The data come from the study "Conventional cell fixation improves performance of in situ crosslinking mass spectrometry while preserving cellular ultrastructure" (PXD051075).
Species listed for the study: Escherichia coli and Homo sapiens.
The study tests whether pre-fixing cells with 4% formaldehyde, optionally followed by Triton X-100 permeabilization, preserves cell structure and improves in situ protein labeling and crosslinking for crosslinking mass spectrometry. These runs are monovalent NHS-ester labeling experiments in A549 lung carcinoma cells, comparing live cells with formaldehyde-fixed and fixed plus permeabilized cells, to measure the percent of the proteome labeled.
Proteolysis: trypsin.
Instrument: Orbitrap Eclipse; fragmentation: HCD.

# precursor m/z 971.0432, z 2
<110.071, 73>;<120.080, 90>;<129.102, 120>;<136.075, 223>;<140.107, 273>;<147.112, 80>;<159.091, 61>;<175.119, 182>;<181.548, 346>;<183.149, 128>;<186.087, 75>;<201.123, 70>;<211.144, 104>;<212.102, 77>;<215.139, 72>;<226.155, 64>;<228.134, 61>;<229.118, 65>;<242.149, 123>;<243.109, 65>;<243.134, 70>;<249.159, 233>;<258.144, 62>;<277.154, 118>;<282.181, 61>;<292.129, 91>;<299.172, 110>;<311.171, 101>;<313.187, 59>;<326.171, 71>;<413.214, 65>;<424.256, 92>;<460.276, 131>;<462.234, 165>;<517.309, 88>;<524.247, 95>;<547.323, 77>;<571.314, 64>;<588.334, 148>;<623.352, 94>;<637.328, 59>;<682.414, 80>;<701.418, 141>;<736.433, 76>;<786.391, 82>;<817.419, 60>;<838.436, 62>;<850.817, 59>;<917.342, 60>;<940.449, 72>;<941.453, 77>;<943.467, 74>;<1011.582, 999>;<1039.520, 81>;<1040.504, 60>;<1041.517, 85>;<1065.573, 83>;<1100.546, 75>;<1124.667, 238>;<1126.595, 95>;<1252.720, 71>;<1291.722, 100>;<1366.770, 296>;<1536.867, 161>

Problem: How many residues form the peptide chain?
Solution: It contains 17 residues.

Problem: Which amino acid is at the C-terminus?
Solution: Lysine [K].

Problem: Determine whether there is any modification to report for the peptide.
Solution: No modification to report.

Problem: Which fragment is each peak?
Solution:
y1	147.112
y4	460.276
y5	588.334
y6	701.418
y9	1011.582
y10	1124.667
y11	1252.720
y12	1366.770
y14	1536.867
b2	277.154
b4	462.234
b7	817.419
y1-H2O	129.102
y2-H2O	258.144
y5-NH3	571.314
a2	249.159
LP-CO internal	183.149
QG internal	186.087
LP internal	211.144
PN internal	212.102
LE-CO internal	215.139
IN internal	228.134
QL internal	242.149
NQ internal	243.109
LE internal	243.134
YQ internal	292.129
QGI internal	299.172
PNV internal	311.171
IQA internal	313.187
QGIN internal	413.214
LPNV internal	424.256
PNVIQA internal	623.352
Y immonium	136.075

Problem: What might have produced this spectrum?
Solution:
- LYQGINQLPNVIQALEK (confidence 0.99)

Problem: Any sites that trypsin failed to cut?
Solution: Zero missed sites.

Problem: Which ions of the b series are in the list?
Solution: b2, b4 and b7.